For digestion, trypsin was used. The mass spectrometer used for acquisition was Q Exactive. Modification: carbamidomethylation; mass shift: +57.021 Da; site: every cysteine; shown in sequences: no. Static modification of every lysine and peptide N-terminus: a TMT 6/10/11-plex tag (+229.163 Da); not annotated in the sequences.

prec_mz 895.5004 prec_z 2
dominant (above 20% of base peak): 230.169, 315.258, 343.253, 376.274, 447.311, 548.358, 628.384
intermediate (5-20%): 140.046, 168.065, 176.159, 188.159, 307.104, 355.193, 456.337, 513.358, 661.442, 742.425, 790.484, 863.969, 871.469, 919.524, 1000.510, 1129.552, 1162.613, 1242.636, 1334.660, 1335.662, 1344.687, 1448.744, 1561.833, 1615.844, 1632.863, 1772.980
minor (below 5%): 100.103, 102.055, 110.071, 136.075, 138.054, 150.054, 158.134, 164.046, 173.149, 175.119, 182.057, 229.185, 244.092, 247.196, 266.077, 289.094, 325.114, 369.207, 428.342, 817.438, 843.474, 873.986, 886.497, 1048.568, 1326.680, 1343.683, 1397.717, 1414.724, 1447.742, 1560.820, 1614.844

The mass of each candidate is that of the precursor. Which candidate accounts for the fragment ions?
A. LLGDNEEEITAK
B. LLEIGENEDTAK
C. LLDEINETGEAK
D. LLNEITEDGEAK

LLGDNEEEITAK, listed as A.

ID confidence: very strong, 99%
Interpreted peaks: 376.274 [y1+], 447.311 [y2+], 548.358 [y3+], 661.442 [y4+], 790.484 [y5+], 919.524 [y6+], 1048.568 [y7+], 1162.613 [y8+], 1334.660 [y10+], 1447.742 [y11+], 343.253 [b1+], 456.337 [b2+], 513.358 [b3+], 628.384 [b4+], 742.425 [b5+], 871.469 [b6+], 1000.510 [b7+], 1129.552 [b8+], 1242.636 [b9+], 1343.683 [b10+], 1414.724 [b11+], 315.258 [a1+], 428.342 [a2+], 843.474 [a6+], 886.497 [p-H2O++], 244.092 [internal-NE], 102.055 [Imm-E], 230.169 [cleaved tag]